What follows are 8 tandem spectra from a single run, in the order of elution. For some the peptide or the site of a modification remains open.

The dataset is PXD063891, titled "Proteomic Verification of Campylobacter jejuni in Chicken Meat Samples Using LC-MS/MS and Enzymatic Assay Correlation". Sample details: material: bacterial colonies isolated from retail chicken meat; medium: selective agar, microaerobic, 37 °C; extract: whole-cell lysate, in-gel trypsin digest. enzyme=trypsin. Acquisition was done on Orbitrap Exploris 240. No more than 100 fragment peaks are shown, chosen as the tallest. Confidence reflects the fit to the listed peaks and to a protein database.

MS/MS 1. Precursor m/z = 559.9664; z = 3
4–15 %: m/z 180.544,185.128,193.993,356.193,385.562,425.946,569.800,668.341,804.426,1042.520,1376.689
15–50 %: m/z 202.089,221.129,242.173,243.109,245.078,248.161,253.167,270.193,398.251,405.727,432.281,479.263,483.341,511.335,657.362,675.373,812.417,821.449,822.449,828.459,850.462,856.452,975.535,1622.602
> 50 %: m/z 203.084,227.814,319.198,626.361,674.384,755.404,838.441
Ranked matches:
  LRQIDETFNGAIATK at M+1 - tentative, 55%
  LRQIDETFN(deam)GAIATK - tentative, 45%
Precursor neutral mass: 1676.877 Da (M+1 peak)
Peaks accounted for (top candidate): 185.128 = int. AI, 243.109 = int. NGA, 245.078 = int. DE, 248.161 = y2, 253.167 = b2-NH3, 270.193 = b2, 319.198 = y3, 356.193 = int. NGAI, 398.251 = b3, 432.281 = y4, 483.341 = a4, 511.335 = b4, 626.361 = b5, 657.362 = y7-NH3, 674.384 = y7, 755.404 = b6, 804.426 = y8-NH3, 821.449 = y8, 822.449 = y8+i, 828.459 = a7, 838.441 = b7-H2O, 856.452 = b7

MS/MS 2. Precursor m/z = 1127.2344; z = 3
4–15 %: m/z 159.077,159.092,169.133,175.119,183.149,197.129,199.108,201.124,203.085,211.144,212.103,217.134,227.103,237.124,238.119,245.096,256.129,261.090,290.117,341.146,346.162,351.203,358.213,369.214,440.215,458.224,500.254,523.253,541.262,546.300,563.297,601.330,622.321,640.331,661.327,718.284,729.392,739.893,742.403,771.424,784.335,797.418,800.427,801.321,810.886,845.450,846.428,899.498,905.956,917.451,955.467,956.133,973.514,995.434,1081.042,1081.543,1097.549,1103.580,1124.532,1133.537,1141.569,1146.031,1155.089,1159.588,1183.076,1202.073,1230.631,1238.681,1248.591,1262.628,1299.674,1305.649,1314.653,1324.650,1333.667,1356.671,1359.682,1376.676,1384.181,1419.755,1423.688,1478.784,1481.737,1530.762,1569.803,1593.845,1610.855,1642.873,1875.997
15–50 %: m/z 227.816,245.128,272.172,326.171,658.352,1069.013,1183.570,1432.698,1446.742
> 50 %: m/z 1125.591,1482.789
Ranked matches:
  GEATVTVIDPNPYM(ox)TYQPFLPEVAAGSIEPR at M+1 - good, 85%
  something else - speculative, 15%
Precursor neutral mass: 3378.681 Da (M+1 peak)
Peaks accounted for: 159.077 = a2, 175.119 = y1, 272.172 = y2, 326.171 = int. IDP, 341.146 = b4-H2O, 358.213 = int. PFL, 440.215 = b5-H2O, 458.224 = b5, 541.262 = b6-H2O, 563.297 = y11(2+), 601.330 = y5, 640.331 = b7-H2O, 729.392 = y7, 771.424 = b8, 797.418 = y15-NH3(2+), 800.427 = y8, 899.498 = y9, 1097.549 = b11, 1125.591 = y11, 1141.569 = y20(2+), 1238.681 = y12, 1482.789 = y14, 1593.845 = y15-NH3, 1610.855 = y15

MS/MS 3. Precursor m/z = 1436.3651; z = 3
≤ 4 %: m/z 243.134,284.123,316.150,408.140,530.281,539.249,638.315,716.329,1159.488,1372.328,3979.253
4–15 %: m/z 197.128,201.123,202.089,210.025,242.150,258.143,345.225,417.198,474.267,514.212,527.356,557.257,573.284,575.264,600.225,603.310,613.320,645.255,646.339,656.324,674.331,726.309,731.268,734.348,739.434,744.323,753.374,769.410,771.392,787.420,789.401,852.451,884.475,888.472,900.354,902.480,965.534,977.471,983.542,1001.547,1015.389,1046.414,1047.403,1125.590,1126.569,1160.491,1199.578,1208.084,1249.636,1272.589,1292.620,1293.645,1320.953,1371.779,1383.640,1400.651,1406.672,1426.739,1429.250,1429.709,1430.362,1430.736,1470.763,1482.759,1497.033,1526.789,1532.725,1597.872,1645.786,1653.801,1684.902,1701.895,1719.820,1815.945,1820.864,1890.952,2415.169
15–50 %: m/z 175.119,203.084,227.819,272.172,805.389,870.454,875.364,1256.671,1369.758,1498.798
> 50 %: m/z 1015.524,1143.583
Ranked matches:
  TTDVTGVITLPEGTEMVM(ox)PGDNTDMSVELIQPIAMEEGLR at M+1 - fair, 80%
  TTDVTGVITLPEGTEM(ox)VMPGDNTDMSVELIQPIAMEEGLR at M+1 - speculative, 15%
Precursor neutral mass: 4306.073 Da (M+1 peak)
Peaks accounted for (top candidate): 175.119 = y1, 201.123 = int. VT, 203.084 = int. AM, 242.150 = int. IQ, 243.134 = int. EL, 258.143 = int. VTG, 284.123 = int. PEG, 316.150 = int. TDV, 345.225 = y3, 417.198 = b4, 474.267 = y4, 514.212 = int. PEGTE, 557.257 = b6-H2O, 575.264 = b6, 600.225 = int. PGDNTD, 603.310 = y5, 645.255 = int. PEGTEM, 646.339 = a7, 656.324 = b7-H2O, 674.331 = b7, 716.329 = y6-H2O, 734.348 = y6, 769.410 = b8-H2O, 787.420 = b8, 805.389 = y7, 870.454 = b9-H2O, 888.472 = b9, 983.542 = b10-H2O, 1001.547 = b10, 1015.524 = y9, 1125.590 = y10-H2O, 1126.569 = y10-NH3, 1143.583 = y10, 1199.578 = y22-NH3(2+), 1208.084 = y22(2+), 1256.671 = y11, 1272.589 = y23-H2O(2+), 1369.758 = y12, 1430.362 = parent-NH3(3+), 1498.798 = y13, 1597.872 = y14, 1645.786 = b16, 1684.902 = y15, 1815.945 = y16, 2415.169 = y22

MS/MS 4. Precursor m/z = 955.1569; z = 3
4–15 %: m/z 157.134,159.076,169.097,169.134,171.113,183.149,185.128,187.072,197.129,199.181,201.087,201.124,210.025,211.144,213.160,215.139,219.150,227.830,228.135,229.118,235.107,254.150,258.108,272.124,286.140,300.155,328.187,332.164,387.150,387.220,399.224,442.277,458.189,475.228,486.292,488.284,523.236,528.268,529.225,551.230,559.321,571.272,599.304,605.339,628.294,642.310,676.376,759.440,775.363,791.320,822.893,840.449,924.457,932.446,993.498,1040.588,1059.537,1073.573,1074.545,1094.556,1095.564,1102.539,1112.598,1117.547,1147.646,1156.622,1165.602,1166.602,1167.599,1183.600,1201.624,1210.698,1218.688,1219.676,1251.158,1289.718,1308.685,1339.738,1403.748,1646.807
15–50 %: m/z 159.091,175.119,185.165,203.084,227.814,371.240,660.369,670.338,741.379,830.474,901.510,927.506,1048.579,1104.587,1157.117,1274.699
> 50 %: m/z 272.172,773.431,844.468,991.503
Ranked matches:
  AAGYGMPGIRVDGNDVAAVFAAVTAALER at M+1 - fair, 70%
  AAGYGMPGIRVDGN(deam)DVAAVFAAVTAALER - speculative, 20%
Precursor neutral mass: 2862.449 Da (M+1 peak)
Peaks accounted for (top candidate): 175.119 = y1, 488.284 = y4, 523.236 = a6, 551.230 = b6, 559.321 = y5, 660.369 = y6, 759.440 = y7, 822.893 = b17(2+), 830.474 = y8, 901.510 = y9, 1048.579 = y10, 1147.646 = y11, 1156.622 = y23(2+), 1157.117 = y23(2+)+i, 1218.688 = y12, 1289.718 = y13

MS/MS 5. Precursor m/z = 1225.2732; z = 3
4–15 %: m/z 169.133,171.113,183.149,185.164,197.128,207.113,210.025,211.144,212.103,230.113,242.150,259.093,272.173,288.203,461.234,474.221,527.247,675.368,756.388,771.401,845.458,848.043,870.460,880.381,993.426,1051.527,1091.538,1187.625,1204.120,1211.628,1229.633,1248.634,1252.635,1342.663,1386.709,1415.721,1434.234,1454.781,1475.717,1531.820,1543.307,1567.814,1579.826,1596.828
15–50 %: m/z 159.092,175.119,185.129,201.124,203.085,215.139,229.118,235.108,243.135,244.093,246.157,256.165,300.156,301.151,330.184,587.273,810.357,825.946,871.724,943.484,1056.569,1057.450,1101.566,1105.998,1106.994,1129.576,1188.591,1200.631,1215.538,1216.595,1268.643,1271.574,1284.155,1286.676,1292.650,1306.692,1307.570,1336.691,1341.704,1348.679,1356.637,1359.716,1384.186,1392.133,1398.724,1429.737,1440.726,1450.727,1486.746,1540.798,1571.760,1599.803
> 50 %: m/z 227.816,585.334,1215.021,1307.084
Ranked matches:
  FSLEGGESAIVLLDEVLN(deam)QSADSGLEEVAIGM(ox)AHR - tentative, 50%
  FSLEGGESAIVLLDEVLNQ(deam)SADSGLEEVAIGM(ox)AHR - speculative, 5%
  something else - tentative, 45%
Precursor neutral mass: 3672.798 Da
Peaks accounted for (top candidate): 175.119 = y1, 207.113 = a2, 235.108 = b2, 330.184 = b3-H2O, 587.273 = y5, 771.401 = y7, 870.460 = y8, 1292.650 = y24(2+), 1398.724 = y26(2+), 1434.234 = y27(2+), 1571.760 = y15

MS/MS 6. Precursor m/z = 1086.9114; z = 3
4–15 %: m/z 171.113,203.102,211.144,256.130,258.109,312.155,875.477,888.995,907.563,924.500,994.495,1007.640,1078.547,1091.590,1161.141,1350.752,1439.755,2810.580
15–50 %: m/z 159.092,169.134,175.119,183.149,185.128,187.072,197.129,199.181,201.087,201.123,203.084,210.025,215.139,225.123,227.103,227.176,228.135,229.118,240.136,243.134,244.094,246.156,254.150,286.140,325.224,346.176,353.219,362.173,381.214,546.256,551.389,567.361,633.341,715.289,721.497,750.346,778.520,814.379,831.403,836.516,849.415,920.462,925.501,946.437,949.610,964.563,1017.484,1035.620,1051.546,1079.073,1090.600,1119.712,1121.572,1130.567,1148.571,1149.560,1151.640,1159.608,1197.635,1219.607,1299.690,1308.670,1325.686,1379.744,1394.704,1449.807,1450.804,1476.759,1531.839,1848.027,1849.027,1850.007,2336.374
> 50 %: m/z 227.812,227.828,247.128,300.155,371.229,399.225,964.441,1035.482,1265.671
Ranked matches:
  ELGVPVKLIGLGEGADDLAPFTAEGFVEALLD at M+3 - good, 90%
Precursor neutral mass: 3257.712 Da (M+3 peak)
Peaks accounted for: 215.139 = a2, 225.123 = b2-H2O, 228.135 = int. GLG, 229.118 = y2-H2O, 243.134 = b2, 244.094 = int. GEG, 247.128 = y2, 254.150 = int. GVP, 258.109 = int. EGA, 300.155 = b3, 325.224 = int. PVK, 346.176 = int. PFT, 353.219 = b7-H2O(2+), 371.229 = a4, 381.214 = b4-H2O, 399.225 = b4, 546.256 = int. PFTAE, 551.389 = int. PVKLI, 836.516 = b8, 888.995 = b18(2+), 924.500 = b19(2+), 949.610 = b9, 1119.712 = b11, 1439.755 = b29-H2O(2+), 1531.839 = b16-NH3, 1848.027 = b19, 1849.027 = b19+i

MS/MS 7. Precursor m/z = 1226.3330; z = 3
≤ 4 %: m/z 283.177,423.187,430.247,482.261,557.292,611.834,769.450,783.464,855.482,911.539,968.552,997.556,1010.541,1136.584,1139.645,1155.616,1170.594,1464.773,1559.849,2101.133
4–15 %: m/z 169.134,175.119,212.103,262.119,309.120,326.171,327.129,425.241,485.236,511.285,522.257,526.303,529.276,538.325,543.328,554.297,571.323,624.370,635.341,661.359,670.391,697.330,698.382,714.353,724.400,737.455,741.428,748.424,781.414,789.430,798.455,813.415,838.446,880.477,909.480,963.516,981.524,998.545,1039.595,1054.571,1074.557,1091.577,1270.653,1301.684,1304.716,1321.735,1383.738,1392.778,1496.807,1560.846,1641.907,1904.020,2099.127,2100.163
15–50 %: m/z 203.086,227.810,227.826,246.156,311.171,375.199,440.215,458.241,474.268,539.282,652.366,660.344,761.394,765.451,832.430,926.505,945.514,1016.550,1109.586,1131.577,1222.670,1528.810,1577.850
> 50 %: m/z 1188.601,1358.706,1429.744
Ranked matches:
  NPDLVLIDTQLVANAPVNFLVAGIGDALATWVEAR at M+1 - good, 95%
Precursor neutral mass: 3675.977 Da (M+1 peak)
Peaks accounted for: 175.119 = y1, 212.103 = b2, 246.156 = y2, 262.119 = int. NF, 309.120 = b3-H2O, 311.171 = int. PVN, 326.171 = int. PDL, 327.129 = b3, 375.199 = y3, 423.187 = b4-NH3, 425.241 = int. PDLV, 440.215 = b4, 458.241 = int. PVNF, 474.268 = y4, 511.285 = a5, 522.257 = b5-NH3, 538.325 = int. PDLVL, 539.282 = b5, 557.292 = y10-H2O(2+), 571.323 = int. PVNFL, 624.370 = a6, 635.341 = b6-NH3, 652.366 = b6, 660.344 = y5, 670.391 = int. PVNFLV, 737.455 = a7, 748.424 = b7-NH3, 761.394 = y6, 765.451 = b7, 832.430 = y7, 880.477 = b8, 945.514 = y8, 963.516 = b9-H2O, 981.524 = b9, 998.545 = y9-H2O, 1016.550 = y9, 1091.577 = b10-H2O, 1109.586 = b10, 1131.577 = y10, 1170.594 = y11-H2O, 1188.601 = y11, 1222.670 = b11, 1301.684 = y12, 1304.716 = b12-NH3, 1321.735 = b12, 1358.706 = y13, 1392.778 = b13, 1429.744 = y14, 1528.810 = y15, 1559.849 = b15-H2O, 1560.846 = b15-H2O+i, 1577.850 = b15, 1641.907 = y16, 2099.127 = y20

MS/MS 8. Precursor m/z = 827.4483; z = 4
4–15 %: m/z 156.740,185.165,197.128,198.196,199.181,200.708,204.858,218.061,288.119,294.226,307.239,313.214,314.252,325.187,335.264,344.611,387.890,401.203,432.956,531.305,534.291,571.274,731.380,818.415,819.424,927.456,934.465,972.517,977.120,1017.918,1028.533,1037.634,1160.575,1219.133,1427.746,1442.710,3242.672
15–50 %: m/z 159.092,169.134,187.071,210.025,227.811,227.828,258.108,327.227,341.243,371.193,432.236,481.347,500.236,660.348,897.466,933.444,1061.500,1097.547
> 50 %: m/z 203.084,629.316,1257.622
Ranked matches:
  DAAIEAIDAGIGLLVIITEGIPVQDSAEVWAR at M+1 - firm, 99%
Precursor neutral mass: 3305.764 Da (M+1 peak)
Peaks accounted for: 159.092 = W immonium, 169.134 = int. PV-CO, 187.071 = b2, 197.128 = int. PV, 258.108 = b3, 288.119 = int. TEG, 325.187 = int. PVQ, 371.193 = b4, 401.203 = y7-NH3(2+), 432.236 = y3, 500.236 = b5, 531.305 = y4, 571.274 = b6, 629.316 = y11(2+), 660.348 = y5, 731.380 = y6, 818.415 = y7, 819.424 = y7+i, 933.444 = y8, 1061.500 = y9, 1097.547 = b12, 1160.575 = y10, 1257.622 = y11